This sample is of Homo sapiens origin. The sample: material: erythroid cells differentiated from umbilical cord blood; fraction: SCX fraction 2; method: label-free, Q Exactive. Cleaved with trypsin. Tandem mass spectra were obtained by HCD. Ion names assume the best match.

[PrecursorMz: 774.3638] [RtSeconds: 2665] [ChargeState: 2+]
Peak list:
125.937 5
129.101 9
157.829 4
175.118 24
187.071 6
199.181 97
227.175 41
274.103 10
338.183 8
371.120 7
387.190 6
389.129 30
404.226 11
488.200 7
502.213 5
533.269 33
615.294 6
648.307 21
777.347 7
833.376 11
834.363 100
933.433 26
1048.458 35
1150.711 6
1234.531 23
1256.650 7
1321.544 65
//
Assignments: y1 +R 175.118, y4 +GAT 404.226, y5 +E 533.269, y6 +D 648.307, y7 +Q[Deamidated] 777.347, y8 +G 834.363, y9 +V 933.433, y10 +D 1048.458, y12 +GE 1234.531, y13 +S 1321.544, b2 +LL 227.175, b6 615.294, a2 199.181, int. GE 187.071, int. SGE 274.103, int. LSGE 387.190, int. SGED 389.129
Suggested sequence: LLSGEDVGQ[Deamidated]DEGATR, near certain
Modifications: deamidation on Q9; Molecular formula: C62H102N18O28; Calculated mass: 1546.7111 Da; Share of listed intensity explained: 89%; Backbone bonds with an ion: 10 of 14; Source protein: Spectrin beta chain, erythrocytic (SPTB, P11277); Protein's organism: Homo sapiens; Measured neutral mass: 1546.713 Da; Residues the ladder does not order: G4-E5, G12-T14